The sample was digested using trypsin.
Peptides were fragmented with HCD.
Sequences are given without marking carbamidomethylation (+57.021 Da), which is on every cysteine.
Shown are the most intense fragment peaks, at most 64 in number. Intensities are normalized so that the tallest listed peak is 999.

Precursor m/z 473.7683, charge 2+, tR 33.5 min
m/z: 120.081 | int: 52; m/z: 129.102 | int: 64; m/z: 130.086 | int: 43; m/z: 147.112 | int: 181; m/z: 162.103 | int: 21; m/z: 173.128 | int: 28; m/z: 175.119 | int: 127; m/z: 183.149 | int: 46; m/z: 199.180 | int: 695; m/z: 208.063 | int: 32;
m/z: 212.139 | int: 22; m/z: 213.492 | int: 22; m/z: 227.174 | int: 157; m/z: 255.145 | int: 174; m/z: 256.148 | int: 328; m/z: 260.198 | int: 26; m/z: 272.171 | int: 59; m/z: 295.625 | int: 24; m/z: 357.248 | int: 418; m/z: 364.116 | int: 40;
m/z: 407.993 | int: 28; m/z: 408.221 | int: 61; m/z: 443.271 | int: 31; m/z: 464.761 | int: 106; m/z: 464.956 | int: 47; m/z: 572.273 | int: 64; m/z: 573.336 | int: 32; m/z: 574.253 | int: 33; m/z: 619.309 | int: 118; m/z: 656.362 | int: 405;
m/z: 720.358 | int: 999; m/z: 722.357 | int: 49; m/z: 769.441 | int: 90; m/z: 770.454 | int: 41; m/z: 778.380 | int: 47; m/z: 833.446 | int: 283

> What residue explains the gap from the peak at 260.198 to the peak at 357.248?
Here the gap is 97.050, a match for proline (P) with its residue mass of 97.053.

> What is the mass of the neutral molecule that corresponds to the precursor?
M = (m/z − 1.00728) × 2 = 945.522 Da.

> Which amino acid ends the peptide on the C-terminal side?
K = lysine.

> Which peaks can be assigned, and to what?
| m/z | ion |
|---|---|
| 147.112 | y1 |
| 260.198 | y2 |
| 357.248 | y3 |
| 619.309 | y5 |
| 720.358 | y6 |
| 833.446 | y7 |
| 227.174 | b2 |
| 129.102 | y1-H2O |
| 130.086 | y1-NH3 |
| 656.362 | y6-CH4SO |
| 769.441 | y7-CH4SO |
| 408.221 | y7-H2O 2+ |
| 572.273 | b5-H2O |
| 199.180 | a2 |
| 464.761 | parent-H2O 2+ |
| 364.116 | internal-TM[Oxidation]D |

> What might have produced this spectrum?
LLTM[Oxidation]DPIK (0.99)

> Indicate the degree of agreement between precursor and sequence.
The error is +1.6 ppm, given a calculated m/z of 473.7675.

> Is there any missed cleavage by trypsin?
Count: 0.

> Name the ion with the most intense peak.
mz=720.358; ion=y6; description=the last 6 residues (TMDPIK), charge 1+

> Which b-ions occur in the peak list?
b2.